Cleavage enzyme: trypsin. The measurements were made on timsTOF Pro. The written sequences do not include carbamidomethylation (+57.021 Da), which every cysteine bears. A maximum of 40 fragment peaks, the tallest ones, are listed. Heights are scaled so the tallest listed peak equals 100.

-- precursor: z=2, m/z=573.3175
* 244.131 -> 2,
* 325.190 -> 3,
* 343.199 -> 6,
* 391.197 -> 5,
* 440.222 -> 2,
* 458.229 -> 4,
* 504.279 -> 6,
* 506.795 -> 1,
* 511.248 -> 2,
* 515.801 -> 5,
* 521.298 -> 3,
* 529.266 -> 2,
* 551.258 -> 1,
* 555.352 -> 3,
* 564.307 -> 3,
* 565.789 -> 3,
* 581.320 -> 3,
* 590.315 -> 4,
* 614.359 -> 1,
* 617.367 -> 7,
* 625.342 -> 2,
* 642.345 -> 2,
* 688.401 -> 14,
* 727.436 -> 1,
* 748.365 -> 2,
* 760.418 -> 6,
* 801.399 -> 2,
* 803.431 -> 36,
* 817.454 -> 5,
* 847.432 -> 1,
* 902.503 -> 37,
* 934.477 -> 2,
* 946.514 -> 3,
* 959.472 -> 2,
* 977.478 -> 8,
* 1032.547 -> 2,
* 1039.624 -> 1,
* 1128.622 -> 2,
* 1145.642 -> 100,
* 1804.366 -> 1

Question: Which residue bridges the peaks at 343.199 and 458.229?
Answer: A difference of 115.030 is observed; it matches aspartate (D), residue mass 115.027.

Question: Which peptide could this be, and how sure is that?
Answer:
1. DKVDAILSER: 99%

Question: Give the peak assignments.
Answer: 902.503 = y8 | 803.431 = y7 | 688.401 = y6 | 617.367 = y5 | 504.279 = y4 | 343.199 = b3 | 515.801 = y9++ | 391.197 = y3 | 458.229 = b4 | 325.190 = b3-H2O | 564.307 = precursor-H2O++ | 529.266 = b5 | 244.131 = b2 | 440.222 = b4-H2O | 511.248 = b5-H2O | 642.345 = b6 | 506.795 = y9-H2O++ | 614.359 = a6

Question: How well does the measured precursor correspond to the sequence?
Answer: Theoretical m/z = 573.3117, thus error = +10.2 ppm.